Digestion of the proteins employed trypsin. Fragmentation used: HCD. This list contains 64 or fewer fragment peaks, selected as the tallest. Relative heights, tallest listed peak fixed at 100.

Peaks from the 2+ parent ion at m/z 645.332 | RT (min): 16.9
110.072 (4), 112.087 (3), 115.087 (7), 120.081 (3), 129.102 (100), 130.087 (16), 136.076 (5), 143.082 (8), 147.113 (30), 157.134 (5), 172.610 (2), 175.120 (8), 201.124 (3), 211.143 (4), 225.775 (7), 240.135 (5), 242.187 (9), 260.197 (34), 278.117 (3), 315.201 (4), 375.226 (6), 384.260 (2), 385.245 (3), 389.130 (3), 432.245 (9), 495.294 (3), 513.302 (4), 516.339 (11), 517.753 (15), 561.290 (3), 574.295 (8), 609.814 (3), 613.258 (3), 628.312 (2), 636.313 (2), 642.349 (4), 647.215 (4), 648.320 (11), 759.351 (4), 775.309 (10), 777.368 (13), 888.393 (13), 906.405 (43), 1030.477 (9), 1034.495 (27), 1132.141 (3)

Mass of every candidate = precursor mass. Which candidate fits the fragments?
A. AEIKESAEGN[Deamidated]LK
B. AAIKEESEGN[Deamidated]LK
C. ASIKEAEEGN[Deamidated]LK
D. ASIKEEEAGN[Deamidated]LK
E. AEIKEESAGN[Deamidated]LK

Best fit: B

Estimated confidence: 99%
Peak labels:
ion	m/z
y1	147.11
y2	260.20
y3	375.23
y4	432.25
y5	561.29
y6	648.32
y7	777.37
y8	906.41
y9	1034.50
y9 2+	517.75
y10 2+	574.30
y11 2+	609.81
b2	143.08
b4	384.26
b5	513.30
b6	642.35
b10	1030.48
y1-H2O	129.10
y1-NH3	130.09
y2-H2O	242.19
y7-H2O	759.35
y8-H2O	888.39
b5-H2O	495.29
a2	115.09
int. SEGN[Deamidated]	389.13